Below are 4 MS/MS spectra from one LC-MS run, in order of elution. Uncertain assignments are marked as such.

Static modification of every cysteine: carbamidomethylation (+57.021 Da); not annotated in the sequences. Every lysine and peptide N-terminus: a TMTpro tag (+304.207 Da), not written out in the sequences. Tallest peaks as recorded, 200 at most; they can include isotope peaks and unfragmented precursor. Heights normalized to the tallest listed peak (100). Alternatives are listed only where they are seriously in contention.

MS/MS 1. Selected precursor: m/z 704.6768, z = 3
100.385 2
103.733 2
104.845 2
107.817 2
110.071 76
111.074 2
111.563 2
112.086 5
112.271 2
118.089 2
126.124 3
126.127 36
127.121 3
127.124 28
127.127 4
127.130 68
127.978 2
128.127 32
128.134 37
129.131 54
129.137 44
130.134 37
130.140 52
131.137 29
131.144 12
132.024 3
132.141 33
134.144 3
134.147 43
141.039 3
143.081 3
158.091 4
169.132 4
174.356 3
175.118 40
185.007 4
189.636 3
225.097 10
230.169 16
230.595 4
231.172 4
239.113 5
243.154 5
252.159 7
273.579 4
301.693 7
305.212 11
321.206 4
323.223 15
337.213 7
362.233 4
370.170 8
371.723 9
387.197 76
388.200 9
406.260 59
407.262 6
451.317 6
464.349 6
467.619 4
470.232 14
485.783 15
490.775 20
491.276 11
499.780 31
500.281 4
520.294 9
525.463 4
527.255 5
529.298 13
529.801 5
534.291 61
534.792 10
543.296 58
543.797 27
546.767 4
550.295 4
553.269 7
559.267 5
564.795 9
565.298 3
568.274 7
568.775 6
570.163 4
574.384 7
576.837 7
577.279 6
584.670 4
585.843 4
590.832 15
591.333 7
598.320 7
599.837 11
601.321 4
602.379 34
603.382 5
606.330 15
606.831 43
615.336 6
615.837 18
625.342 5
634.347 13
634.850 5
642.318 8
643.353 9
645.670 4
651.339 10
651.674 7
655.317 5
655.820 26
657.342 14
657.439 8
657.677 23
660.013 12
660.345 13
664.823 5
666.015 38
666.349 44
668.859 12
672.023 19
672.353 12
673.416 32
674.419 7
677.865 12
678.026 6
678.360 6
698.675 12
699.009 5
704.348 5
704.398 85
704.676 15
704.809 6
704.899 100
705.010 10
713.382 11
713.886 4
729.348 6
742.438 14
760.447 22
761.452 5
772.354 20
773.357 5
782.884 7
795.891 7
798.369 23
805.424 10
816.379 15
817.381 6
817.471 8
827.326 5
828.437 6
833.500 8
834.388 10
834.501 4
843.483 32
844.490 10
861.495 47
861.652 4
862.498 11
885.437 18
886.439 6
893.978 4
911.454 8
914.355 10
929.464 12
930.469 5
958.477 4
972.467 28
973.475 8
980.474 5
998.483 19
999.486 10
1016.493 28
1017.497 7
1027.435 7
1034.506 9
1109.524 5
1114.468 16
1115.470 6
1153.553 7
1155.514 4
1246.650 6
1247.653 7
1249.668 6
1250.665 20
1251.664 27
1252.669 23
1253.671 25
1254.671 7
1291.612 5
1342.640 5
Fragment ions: 175.118 -> y1, 387.197 -> y3, 827.326 -> y7, 914.355 -> y8, 1027.435 -> y9, 1114.468 -> y10, 406.260 -> b1, 602.379 -> b3, 673.416 -> b4, 760.447 -> b5, 861.495 -> b6, 499.780 -> b7^2, 543.296 -> b8^2, 599.837 -> b9^2, 643.353 -> b10^2, 158.091 -> y1-NH3, 370.170 -> y3-NH3, 470.232 -> y4-H3PO4, 642.318 -> y6-H3PO4, 729.348 -> y7-H3PO4, 816.379 -> y8-H3PO4, 929.464 -> y9-H3PO4, 1016.493 -> y10-H3PO4, 1153.553 -> y11-H3PO4, 577.279 -> y11-H3PO4^2, 742.438 -> b5-H2O, 843.483 -> b6-H2O, 490.775 -> b7-H2O^2, 534.291 -> b8-H2O^2, 590.832 -> b9-H2O^2, 634.347 -> b10-H2O^2, 677.865 -> b11-H2O^2, 713.382 -> b12-H2O^2, 574.384 -> a3, 833.500 -> a6, 672.023 -> parent-H3PO4^3, 698.675 -> parent-H2O^3, 704.676 -> parent^3, 225.097 -> internal-HS, 239.113 -> internal-TH, 110.071 -> immonium H, 112.086 -> immonium R-NH3, 305.212 -> whole tag, 126.124 -> reporter ion, 126.127 -> reporter ion, 127.121 -> reporter ion, 127.124 -> reporter ion, 127.127 -> reporter ion, 127.130 -> reporter ion, 128.127 -> reporter ion, 128.134 -> reporter ion, 129.131 -> reporter ion, 129.137 -> reporter ion, 130.134 -> reporter ion, 130.140 -> reporter ion, 131.137 -> reporter ion, 131.144 -> reporter ion, 132.141 -> reporter ion, 134.144 -> reporter ion, 134.147 -> reporter ion, 111.074 -> immonium H isotope, 388.200 -> y3 isotope, 407.262 -> b1 isotope, 491.276 -> b7-H2O^2 isotope, 500.281 -> b7^2 isotope, 534.792 -> b8-H2O^2 isotope, 543.797 -> b8^2 isotope, 591.333 -> b9-H2O^2 isotope, 603.382 -> b3 isotope, 634.850 -> b10-H2O^2 isotope, 672.353 -> parent-H3PO4^3 isotope, 674.419 -> b4 isotope, 678.360 -> b11-H2O^2 isotope, 699.009 -> parent-H2O^3 isotope, 705.010 -> parent^3 isotope, 713.886 -> b12-H2O^2 isotope, 761.452 -> b5 isotope, 817.381 -> y8-H3PO4 isotope, 834.501 -> a6 isotope, 844.490 -> b6-H2O isotope, 862.498 -> b6 isotope, 930.469 -> y9-H3PO4 isotope, 1017.497 -> y10-H3PO4 isotope, 1115.470 -> y10 isotope
Suggested sequence: TPVASTHSISSATT[+79.9663]PDR
How sure: 0.90
Alternative assignments: TPVASTHSISS[+79.9663]ATTPDR (0.10)
Neutral mass: 2111.009 Da

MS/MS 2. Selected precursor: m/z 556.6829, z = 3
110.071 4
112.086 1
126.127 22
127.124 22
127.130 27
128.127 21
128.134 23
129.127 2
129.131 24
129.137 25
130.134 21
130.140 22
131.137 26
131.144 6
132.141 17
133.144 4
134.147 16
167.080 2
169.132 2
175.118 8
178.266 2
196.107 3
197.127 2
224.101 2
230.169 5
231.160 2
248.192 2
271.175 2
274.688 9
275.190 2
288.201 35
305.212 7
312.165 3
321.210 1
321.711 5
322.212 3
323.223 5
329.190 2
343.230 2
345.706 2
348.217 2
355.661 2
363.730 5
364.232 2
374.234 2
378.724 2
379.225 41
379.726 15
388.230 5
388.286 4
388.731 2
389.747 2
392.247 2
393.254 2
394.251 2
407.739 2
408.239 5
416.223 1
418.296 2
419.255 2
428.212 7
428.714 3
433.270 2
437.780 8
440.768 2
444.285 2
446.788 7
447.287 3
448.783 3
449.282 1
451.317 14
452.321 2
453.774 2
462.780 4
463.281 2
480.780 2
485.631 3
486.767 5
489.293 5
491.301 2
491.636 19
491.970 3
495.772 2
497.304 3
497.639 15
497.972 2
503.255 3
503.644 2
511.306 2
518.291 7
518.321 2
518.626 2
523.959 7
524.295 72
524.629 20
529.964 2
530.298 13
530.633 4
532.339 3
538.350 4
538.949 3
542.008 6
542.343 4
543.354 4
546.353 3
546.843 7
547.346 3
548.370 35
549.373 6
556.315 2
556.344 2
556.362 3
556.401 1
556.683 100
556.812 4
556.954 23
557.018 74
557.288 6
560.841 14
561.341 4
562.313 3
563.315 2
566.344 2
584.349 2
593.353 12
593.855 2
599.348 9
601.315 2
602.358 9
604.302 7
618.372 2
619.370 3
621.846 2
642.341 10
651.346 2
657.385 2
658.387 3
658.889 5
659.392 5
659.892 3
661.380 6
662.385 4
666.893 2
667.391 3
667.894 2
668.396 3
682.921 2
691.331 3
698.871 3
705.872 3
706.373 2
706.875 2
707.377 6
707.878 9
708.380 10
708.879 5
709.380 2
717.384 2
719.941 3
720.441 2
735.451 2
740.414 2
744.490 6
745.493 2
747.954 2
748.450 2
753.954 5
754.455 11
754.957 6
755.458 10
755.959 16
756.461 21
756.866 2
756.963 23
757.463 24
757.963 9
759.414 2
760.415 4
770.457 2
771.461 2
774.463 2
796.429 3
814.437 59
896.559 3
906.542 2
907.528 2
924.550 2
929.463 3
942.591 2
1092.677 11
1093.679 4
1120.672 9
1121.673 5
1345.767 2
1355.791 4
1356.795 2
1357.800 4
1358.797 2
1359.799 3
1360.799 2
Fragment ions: 451.317 -> y1, 548.370 -> y2, 274.688 -> y2^2, 744.490 -> y4, 942.591 -> y6, 231.160 -> b1^2, 363.730 -> b4^2, 924.550 -> b6, 462.780 -> b6^2, 511.306 -> b7^2, 1120.672 -> b8, 560.841 -> b8^2, 497.304 -> y7-H2O^2, 543.354 -> b2-NH3, 906.542 -> b6-H2O, 907.528 -> b6-NH3, 453.774 -> b6-H2O^2, 896.559 -> a6, 1092.677 -> a8, 556.683 -> parent^3, 112.086 -> immonium R-NH3, 305.212 -> whole tag, 126.127 -> reporter ion, 127.124 -> reporter ion, 127.130 -> reporter ion, 128.127 -> reporter ion, 128.134 -> reporter ion, 129.127 -> reporter ion, 129.131 -> reporter ion, 129.137 -> reporter ion, 130.134 -> reporter ion, 130.140 -> reporter ion, 131.137 -> reporter ion, 131.144 -> reporter ion, 132.141 -> reporter ion, 133.144 -> reporter ion, 134.147 -> reporter ion, 275.190 -> y2^2 isotope, 364.232 -> b4^2 isotope, 452.321 -> y1 isotope, 463.281 -> b6^2 isotope, 549.373 -> y2 isotope, 557.018 -> parent^3 isotope, 561.341 -> b8^2 isotope, 745.493 -> y4 isotope, 1093.679 -> a8 isotope, 1121.673 -> b8 isotope
Suggested sequence: RVPS[-18.0106]PTPVPK
How sure: 0.30
Neutral mass: 1667.027 Da

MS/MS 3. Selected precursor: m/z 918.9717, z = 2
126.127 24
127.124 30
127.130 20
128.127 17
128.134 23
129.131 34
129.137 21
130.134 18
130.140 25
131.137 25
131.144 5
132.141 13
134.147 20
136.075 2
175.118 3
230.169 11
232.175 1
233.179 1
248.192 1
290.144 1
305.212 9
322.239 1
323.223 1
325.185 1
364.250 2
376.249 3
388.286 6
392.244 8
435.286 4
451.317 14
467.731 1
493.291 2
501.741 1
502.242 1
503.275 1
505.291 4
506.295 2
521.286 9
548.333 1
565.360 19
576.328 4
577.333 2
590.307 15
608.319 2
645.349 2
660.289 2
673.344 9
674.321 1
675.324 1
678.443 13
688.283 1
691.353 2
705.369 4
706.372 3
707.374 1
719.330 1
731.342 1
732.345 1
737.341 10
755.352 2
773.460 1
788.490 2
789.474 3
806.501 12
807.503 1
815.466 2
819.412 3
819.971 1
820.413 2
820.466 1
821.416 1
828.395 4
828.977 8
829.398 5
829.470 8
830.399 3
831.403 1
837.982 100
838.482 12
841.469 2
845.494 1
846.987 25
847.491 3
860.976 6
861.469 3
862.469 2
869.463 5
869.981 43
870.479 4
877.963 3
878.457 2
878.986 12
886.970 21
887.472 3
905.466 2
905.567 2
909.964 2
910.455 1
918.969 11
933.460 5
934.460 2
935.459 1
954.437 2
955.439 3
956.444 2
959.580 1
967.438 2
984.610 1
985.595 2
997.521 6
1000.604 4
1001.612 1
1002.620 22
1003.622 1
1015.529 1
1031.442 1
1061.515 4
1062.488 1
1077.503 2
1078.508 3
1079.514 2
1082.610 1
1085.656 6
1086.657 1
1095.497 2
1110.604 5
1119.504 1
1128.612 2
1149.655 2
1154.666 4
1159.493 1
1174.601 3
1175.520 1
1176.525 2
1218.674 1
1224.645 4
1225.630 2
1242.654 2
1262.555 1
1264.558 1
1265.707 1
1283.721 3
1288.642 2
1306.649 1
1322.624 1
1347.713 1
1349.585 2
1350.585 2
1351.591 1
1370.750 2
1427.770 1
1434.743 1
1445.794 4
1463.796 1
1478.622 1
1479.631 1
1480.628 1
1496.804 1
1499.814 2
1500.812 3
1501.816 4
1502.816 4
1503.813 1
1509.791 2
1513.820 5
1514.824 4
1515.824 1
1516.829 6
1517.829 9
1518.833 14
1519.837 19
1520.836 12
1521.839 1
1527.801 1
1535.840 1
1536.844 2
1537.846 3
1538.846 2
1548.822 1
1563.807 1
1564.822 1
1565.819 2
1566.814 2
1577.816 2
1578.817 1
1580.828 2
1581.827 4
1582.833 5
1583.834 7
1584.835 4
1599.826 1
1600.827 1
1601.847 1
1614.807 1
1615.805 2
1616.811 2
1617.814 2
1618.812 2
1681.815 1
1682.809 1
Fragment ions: 451.317 -> y1, 565.360 -> y2, 678.443 -> y3, 806.501 -> y4, 905.567 -> y5, 1002.620 -> y6, 1149.655 -> y7, 392.244 -> b1, 521.286 -> b2, 688.283 -> b3, 1031.442 -> b6, 1159.493 -> b7, 548.333 -> y2-NH3, 788.490 -> y4-H2O, 789.474 -> y4-NH3, 985.595 -> y6-NH3, 1085.656 -> y7-CH4SO, 1218.674 -> y8-H3PO4, 1347.713 -> y9-H3PO4, 503.275 -> b2-H2O, 590.307 -> b3-H3PO4, 737.341 -> b4-H3PO4, 933.460 -> b6-H3PO4, 967.438 -> b6-CH4SO, 1061.515 -> b7-H3PO4, 1095.497 -> b7-CH4SO, 1174.601 -> b8-H3PO4, 1288.642 -> b9-H3PO4, 1322.624 -> b9-CH4SO, 364.250 -> a1, 493.291 -> a2, 660.289 -> a3, 869.981 -> parent-H3PO4^2, 886.970 -> parent-CH4SO^2, 909.964 -> parent-H2O^2, 910.455 -> parent-NH3^2, 918.969 -> parent^2, 325.185 -> internal-PVQ, 305.212 -> whole tag, 126.127 -> reporter ion, 127.124 -> reporter ion, 127.130 -> reporter ion, 128.127 -> reporter ion, 128.134 -> reporter ion, 129.131 -> reporter ion, 129.137 -> reporter ion, 130.134 -> reporter ion, 130.140 -> reporter ion, 131.137 -> reporter ion, 131.144 -> reporter ion, 132.141 -> reporter ion, 134.147 -> reporter ion, 807.503 -> y4 isotope, 870.479 -> parent-H3PO4^2 isotope, 887.472 -> parent-CH4SO^2 isotope, 934.460 -> b6-H3PO4 isotope, 935.459 -> b6-H3PO4 2nd isotope, 1003.622 -> y6 isotope, 1086.657 -> y7-CH4SO isotope
Suggested sequence: SES[+79.9663]M[+15.9949]PVQLNK
How sure: 0.99
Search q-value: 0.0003
Neutral mass: 1835.929 Da

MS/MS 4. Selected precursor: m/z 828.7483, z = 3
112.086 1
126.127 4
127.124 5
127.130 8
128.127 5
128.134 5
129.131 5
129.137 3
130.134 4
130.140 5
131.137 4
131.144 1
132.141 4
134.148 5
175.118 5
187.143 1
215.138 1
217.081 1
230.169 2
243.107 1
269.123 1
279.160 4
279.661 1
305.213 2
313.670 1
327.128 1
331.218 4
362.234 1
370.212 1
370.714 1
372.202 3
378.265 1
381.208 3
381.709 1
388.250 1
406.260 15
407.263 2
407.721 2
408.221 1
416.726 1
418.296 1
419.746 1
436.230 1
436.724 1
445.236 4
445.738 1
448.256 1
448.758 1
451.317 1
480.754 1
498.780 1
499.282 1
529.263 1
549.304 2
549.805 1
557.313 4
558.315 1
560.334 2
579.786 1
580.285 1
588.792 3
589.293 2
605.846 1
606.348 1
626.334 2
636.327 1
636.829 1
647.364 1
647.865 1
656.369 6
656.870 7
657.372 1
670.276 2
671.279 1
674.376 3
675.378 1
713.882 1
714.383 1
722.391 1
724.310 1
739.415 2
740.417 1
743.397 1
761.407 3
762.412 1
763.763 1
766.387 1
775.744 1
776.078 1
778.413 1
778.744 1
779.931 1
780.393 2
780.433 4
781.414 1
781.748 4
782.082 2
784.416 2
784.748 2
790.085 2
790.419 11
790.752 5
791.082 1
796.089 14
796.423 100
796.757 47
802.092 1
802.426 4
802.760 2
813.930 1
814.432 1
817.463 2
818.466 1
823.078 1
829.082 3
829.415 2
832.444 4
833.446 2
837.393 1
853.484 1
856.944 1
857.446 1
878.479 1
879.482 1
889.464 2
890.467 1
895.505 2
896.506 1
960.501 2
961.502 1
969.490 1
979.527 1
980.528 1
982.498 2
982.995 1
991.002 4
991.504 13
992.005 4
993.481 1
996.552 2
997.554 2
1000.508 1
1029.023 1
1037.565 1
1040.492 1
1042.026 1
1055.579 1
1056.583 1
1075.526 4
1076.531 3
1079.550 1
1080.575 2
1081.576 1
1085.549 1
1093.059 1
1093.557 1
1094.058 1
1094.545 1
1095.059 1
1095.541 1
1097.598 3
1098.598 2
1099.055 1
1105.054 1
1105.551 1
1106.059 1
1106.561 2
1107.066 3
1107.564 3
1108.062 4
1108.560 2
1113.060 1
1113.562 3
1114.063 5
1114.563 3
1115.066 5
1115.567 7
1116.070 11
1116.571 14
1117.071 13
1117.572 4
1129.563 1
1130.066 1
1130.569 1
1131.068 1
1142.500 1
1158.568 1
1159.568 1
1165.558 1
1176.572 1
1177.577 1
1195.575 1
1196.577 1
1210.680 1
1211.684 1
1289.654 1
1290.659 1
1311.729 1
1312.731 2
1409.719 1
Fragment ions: 175.118 -> y1, 331.218 -> y2, 557.313 -> y4, 279.160 -> y4^2, 724.310 -> y5, 837.393 -> y6, 993.481 -> y8, 1195.575 -> y10, 1409.719 -> y12, 406.260 -> b1, 560.334 -> b3, 674.376 -> b4, 761.407 -> b5, 832.444 -> b6, 889.464 -> b7, 960.501 -> b8, 1075.526 -> b9, 1176.572 -> b10, 1289.654 -> b11, 626.334 -> y5-H3PO4, 313.670 -> y5-H3PO4^2, 739.415 -> y6-H3PO4, 370.212 -> y6-H3PO4^2, 419.746 -> y7-H3PO4^2, 895.505 -> y8-H3PO4, 448.256 -> y8-H3PO4^2, 996.552 -> y9-H3PO4, 498.780 -> y9-H3PO4^2, 1097.598 -> y10-H3PO4, 549.304 -> y10-H3PO4^2, 1210.680 -> y11-H3PO4, 605.846 -> y11-H3PO4^2, 1311.729 -> y12-H3PO4, 713.882 -> y13-H3PO4^2, 856.944 -> y17-H3PO4^2, 991.002 -> y20-H3PO4^2, 656.369 -> b4-H2O, 743.397 -> b5-H2O, 814.432 -> b6-H2O, 1158.568 -> b10-H2O, 378.265 -> a1, 796.089 -> parent-H3PO4^3, 823.078 -> parent-NH3^3, 269.123 -> internal-PGN, 112.086 -> immonium R-NH3, 305.213 -> whole tag, 126.127 -> reporter ion, 127.124 -> reporter ion, 127.130 -> reporter ion, 128.127 -> reporter ion, 128.134 -> reporter ion, 129.131 -> reporter ion, 129.137 -> reporter ion, 130.134 -> reporter ion, 130.140 -> reporter ion, 131.137 -> reporter ion, 131.144 -> reporter ion, 132.141 -> reporter ion, 134.148 -> reporter ion, 279.661 -> y4^2 isotope, 370.714 -> y6-H3PO4^2 isotope, 407.263 -> b1 isotope, 448.758 -> y8-H3PO4^2 isotope, 499.282 -> y9-H3PO4^2 isotope, 549.805 -> y10-H3PO4^2 isotope, 558.315 -> y4 isotope, 606.348 -> y11-H3PO4^2 isotope, 657.372 -> b4-H2O isotope, 675.378 -> b4 isotope, 714.383 -> y13-H3PO4^2 isotope, 740.417 -> y6-H3PO4 isotope, 762.412 -> b5 isotope, 833.446 -> b6 isotope, 857.446 -> y17-H3PO4^2 isotope, 890.467 -> b7 isotope, 896.506 -> y8-H3PO4 isotope, 961.502 -> b8 isotope, 997.554 -> y9-H3PO4 isotope, 1076.531 -> b9 isotope, 1098.598 -> y10-H3PO4 isotope, 1159.568 -> b10-H2O isotope, 1177.577 -> b10 isotope, 1196.577 -> y10 isotope, 1211.684 -> y11-H3PO4 isotope, 1290.659 -> b11 isotope, 1312.731 -> y12-H3PO4 isotope
Suggested sequence: TPGNSAGADTLTTGVIS[+79.9663]PERR
How sure: 0.99
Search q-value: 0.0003
Neutral mass: 2483.223 Da

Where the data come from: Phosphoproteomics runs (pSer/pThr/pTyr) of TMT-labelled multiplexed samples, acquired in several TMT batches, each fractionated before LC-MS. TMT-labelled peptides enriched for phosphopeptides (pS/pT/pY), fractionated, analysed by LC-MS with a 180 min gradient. Recorded for this sample: fraction: 6. Digestion enzyme: trypsin. Fragmented by HCD.